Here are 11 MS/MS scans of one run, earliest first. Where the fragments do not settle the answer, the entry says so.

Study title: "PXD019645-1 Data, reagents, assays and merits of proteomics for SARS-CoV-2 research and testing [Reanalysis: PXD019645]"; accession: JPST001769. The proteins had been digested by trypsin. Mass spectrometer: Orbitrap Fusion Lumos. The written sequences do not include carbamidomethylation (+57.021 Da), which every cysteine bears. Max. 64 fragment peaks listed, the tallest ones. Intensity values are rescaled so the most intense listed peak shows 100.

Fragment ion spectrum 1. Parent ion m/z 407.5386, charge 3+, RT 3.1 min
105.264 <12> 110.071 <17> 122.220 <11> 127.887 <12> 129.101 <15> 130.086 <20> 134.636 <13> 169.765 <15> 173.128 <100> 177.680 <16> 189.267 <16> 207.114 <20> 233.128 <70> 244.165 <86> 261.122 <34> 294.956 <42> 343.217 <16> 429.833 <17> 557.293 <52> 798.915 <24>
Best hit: no confident match

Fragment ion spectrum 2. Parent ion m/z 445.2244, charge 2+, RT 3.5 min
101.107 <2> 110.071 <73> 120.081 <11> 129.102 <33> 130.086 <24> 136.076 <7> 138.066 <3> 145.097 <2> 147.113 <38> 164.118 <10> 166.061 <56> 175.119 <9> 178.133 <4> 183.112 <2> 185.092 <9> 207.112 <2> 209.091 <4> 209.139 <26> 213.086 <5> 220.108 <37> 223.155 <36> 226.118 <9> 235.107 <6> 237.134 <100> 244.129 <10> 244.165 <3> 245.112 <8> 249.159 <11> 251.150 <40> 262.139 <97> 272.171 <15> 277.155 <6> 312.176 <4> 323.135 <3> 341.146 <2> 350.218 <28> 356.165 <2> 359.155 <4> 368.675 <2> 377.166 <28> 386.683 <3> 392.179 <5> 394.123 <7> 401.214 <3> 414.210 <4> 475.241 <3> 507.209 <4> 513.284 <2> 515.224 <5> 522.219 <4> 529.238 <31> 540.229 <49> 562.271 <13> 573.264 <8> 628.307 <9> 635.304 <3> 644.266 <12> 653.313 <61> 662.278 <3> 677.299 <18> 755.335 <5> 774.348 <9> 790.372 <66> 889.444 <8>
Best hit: VIDNWDK, good
Monoisotopic mass: 888.4341 Da | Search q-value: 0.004 | Order not shown by the fragments: I2-W5
Labelled peaks: y1 (147.11), y2 (262.14), y6 (790.37), b5 (628.31), y1-H2O (129.10), y1-NH3 (130.09), y2-H2O (244.13), y2-NH3 (245.11), y6-H2O++ (386.68), prec (889.44), internal IDNW (529.24), immonium K (101.11)

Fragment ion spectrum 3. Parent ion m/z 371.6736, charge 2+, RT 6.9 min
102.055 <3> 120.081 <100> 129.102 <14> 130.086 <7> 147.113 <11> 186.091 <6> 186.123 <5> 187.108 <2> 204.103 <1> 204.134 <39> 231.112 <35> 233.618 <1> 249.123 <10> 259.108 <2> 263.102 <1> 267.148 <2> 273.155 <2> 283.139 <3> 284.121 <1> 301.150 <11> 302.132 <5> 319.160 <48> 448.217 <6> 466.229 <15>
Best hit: not identified

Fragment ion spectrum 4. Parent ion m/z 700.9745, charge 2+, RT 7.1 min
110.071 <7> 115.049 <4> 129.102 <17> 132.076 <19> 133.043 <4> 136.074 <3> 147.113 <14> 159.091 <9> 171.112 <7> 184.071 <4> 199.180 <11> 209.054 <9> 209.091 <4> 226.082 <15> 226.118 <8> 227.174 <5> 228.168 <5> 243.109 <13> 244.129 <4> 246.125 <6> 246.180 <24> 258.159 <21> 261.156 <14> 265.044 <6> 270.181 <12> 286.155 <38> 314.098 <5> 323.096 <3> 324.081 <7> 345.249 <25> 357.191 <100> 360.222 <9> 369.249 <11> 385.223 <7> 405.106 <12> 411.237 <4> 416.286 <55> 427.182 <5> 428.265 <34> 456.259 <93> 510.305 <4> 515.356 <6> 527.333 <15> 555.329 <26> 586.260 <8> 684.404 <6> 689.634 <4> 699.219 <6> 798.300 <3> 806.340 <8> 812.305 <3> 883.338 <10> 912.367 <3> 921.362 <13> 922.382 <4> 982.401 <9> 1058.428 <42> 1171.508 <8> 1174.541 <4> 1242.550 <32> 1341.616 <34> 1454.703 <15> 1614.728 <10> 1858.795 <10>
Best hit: unknown

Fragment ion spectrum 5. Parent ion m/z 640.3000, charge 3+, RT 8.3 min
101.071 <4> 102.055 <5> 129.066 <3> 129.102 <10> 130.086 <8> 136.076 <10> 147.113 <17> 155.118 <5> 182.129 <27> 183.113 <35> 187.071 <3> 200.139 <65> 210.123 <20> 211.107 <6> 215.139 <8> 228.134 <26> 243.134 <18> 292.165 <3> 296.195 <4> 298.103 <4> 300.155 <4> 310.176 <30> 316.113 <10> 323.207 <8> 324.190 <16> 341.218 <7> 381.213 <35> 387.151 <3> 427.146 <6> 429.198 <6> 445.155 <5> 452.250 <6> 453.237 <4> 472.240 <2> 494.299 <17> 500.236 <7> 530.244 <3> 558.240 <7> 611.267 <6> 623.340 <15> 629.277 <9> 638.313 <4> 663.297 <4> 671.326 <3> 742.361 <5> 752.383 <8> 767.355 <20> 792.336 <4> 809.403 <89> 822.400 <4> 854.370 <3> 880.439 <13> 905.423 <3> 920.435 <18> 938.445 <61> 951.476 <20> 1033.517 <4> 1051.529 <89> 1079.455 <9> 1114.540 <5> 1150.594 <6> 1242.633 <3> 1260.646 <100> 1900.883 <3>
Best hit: QENEKPLPENMDAFEK, tentative
Labelled peaks: y1 (147.11), y7 (854.37), b5 (629.28), y1-H2O (129.10), y1-NH3 (130.09), b5-H2O (611.27), b7-NH3 (822.40), a1 (101.07), immonium E (102.06)

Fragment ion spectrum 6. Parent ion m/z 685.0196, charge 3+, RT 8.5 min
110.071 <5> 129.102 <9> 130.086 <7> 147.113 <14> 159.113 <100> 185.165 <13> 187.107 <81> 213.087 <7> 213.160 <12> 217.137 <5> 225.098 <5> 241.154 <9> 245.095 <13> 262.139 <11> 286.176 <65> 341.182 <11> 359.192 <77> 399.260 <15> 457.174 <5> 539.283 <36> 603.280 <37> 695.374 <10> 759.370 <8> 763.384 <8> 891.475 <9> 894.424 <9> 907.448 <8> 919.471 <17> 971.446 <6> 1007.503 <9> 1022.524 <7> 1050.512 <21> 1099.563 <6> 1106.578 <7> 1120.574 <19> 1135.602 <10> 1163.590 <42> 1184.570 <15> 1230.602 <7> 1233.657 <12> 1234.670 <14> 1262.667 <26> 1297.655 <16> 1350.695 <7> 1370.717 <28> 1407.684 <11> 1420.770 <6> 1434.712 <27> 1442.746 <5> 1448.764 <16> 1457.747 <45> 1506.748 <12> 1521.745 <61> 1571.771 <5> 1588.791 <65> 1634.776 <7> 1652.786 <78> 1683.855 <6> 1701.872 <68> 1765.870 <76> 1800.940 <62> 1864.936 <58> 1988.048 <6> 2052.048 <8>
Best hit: unassigned

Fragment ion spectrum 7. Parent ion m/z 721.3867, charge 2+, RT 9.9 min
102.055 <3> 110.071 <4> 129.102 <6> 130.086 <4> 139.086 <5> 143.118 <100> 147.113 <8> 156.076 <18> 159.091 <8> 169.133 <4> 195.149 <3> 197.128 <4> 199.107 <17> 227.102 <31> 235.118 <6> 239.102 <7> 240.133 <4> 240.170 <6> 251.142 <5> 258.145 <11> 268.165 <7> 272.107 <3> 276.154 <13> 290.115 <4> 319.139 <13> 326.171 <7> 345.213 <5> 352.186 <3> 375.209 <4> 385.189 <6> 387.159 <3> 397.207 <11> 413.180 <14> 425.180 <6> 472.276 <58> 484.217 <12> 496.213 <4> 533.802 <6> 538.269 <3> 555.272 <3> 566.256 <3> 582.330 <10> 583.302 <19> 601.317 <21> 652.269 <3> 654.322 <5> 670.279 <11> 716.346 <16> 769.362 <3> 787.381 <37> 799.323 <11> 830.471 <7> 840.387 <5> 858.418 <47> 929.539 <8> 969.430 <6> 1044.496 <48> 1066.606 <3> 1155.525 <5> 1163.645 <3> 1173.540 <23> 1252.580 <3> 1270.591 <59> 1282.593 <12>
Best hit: unassigned

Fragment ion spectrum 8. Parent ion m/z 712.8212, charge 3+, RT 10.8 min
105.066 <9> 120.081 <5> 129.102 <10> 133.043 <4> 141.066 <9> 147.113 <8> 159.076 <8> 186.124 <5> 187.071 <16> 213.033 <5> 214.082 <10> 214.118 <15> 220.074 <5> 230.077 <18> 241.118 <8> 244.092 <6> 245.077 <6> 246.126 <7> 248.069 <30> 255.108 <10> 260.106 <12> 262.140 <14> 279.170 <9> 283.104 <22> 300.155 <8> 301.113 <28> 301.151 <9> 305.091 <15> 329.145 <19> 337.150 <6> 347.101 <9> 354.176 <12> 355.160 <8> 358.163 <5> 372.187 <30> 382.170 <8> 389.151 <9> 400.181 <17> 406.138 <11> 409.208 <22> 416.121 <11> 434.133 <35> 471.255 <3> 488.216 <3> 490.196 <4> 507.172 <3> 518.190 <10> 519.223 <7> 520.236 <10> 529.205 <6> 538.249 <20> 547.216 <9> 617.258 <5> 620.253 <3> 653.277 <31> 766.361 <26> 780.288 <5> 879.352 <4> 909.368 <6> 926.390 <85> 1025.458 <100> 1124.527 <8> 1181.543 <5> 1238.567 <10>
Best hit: not identified

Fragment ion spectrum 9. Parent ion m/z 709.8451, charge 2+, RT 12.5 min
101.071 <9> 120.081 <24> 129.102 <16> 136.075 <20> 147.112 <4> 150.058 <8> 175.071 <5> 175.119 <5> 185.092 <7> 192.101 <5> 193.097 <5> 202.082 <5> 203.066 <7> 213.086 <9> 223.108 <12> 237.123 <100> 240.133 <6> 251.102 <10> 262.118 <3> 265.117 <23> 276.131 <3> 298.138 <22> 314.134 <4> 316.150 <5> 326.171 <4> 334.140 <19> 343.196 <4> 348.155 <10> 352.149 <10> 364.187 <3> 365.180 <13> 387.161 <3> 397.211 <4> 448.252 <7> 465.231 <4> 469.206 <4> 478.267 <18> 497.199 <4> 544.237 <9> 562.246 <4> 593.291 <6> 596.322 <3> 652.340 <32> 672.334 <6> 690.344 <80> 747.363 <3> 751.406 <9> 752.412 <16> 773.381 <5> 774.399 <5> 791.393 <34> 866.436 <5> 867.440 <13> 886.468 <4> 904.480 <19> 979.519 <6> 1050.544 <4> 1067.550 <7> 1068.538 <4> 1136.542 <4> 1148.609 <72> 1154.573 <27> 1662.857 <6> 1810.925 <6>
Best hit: no peptide assigned

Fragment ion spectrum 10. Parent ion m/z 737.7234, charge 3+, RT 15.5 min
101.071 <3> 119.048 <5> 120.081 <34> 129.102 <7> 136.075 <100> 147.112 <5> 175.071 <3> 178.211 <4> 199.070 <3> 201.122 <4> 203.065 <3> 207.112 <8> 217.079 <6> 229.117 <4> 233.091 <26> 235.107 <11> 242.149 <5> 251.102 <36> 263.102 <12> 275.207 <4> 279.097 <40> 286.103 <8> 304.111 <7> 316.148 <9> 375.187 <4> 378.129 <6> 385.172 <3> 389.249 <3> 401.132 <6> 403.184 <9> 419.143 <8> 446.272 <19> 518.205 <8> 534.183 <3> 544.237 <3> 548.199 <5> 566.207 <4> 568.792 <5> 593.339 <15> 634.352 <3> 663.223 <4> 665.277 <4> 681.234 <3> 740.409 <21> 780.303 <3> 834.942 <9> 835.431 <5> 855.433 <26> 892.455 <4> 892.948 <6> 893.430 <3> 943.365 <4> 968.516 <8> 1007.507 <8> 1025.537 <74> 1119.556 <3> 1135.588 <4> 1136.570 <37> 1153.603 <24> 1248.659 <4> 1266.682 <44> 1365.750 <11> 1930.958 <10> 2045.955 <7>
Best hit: none found
Several fragments fit a peptide of similar m/z: YDFDSSEVLQGLDFFGNKK [z=3] - y1 (147.11), y2 (275.21), b2 (279.10), y3 (389.25), y4 (446.27), y5 (593.34), y6 (740.41), y7 (855.43), b8 (943.37), y8 (968.52), y9 (1025.54), y10 (1153.60), y11 (1266.68), y12 (1365.75), y17 (1930.96)

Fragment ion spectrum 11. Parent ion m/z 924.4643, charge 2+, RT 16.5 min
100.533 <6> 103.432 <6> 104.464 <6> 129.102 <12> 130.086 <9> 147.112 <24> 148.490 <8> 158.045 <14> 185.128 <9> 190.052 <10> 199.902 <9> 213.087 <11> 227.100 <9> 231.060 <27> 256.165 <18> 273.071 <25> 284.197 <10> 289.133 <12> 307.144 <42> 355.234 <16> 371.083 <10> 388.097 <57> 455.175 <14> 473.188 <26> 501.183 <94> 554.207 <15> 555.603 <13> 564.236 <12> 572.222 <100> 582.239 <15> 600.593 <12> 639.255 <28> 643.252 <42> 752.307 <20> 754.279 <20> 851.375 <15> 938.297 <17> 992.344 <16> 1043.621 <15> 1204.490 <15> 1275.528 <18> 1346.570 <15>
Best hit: not identified